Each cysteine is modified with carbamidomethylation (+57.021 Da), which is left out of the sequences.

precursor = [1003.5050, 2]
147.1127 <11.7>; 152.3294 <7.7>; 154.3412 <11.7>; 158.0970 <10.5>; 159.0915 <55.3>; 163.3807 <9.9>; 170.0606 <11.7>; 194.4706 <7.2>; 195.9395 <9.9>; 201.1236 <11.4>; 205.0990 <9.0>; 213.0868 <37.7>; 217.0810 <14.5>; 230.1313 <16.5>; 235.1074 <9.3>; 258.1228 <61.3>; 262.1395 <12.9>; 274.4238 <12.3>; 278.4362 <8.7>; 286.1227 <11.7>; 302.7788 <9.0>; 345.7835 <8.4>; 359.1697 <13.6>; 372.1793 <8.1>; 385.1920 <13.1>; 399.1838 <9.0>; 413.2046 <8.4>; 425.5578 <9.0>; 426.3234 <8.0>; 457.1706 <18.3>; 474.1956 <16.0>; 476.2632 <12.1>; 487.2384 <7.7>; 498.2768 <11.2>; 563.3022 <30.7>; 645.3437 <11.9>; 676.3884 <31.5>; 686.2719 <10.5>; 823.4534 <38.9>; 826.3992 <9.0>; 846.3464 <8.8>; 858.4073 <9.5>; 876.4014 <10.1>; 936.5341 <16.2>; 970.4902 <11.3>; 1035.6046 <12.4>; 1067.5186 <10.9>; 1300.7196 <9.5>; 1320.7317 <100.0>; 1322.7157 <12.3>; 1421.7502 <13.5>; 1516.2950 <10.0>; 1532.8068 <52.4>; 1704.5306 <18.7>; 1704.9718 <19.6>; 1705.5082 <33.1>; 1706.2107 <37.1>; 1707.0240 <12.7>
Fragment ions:
mz,ion
147.1127,y1 +K
262.1395,y2 +D
476.2632,y4 +TI
563.3022,y5 +S
676.3884,y6 +L
823.4534,y7 +F
936.5341,y8 +L
1035.6046,y9 +V
1320.7317,y12 +PGM
1532.8068,y14 +PD
258.1228,b2 +WA
359.1697,b3 +T
474.1956,b4 +D
686.2719,b6 +PD
230.1313,a2
201.1236,internal-LS
213.0868,internal-DP
217.0810,internal-TD
286.1227,internal-PGM
385.1920,internal-PGMV
498.2768,internal-PGMVL
645.3437,internal-PGMVLF
159.0915,Imm-W
Candidate sequences:
  WATDPDPGMVLFLSTIDK, 99%
Explained intensity: 59% | Bonds covered: 12 of 17 | Order taken from the database: W1-A2, P5-D6, P7-M9, T15-I16

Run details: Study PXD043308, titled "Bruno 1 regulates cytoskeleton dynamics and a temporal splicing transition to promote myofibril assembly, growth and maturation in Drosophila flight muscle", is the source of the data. Taxonomy: Drosophila melanogaster. Conditions of this sample: material: flight muscle. The peptides result from digestion with trypsin. Spectra from Q Exactive HF, fragmentation method HCD.